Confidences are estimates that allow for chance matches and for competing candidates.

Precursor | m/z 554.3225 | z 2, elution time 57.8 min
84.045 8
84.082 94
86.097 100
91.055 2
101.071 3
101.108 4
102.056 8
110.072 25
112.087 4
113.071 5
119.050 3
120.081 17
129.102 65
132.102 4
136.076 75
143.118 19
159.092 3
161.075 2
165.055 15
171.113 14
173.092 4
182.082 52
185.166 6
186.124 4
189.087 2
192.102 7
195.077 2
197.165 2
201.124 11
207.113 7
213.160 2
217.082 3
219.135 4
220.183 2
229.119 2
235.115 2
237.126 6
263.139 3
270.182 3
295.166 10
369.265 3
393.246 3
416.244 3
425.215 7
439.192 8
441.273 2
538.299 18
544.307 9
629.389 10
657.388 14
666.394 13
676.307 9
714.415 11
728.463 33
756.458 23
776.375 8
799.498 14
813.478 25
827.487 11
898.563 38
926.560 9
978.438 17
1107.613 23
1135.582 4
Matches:
1) RMKQLVGLY, 99%
Modifications: none
Formula: C50H86N14O12S
Precursor error: +3.1 ppm
Residues the ladder does not order: R1-K3
Ions assigned:
- immonium L/I, 86.097
- immonium K-NH3, 84.082
- immonium Y, 136.076
- y1, 182.082
- a8, 898.563
- a6, 728.463
- b7, 813.478
- b6, 756.458
- b5, 657.388
- a5, 629.389
- y2, 295.166
- b4, 544.307
- b8, 926.560
- immonium Q-NH3, 84.045
- immonium R-NH3, 112.087
- immonium K, 101.108
- int(LVG), 270.182
- immonium Q, 101.071
- b3, 416.244

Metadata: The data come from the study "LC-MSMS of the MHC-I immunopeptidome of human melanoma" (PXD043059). organism=Homo sapiens. The experiment did not involve protease digestion of the sample. The spectra were recorded on orbitrap.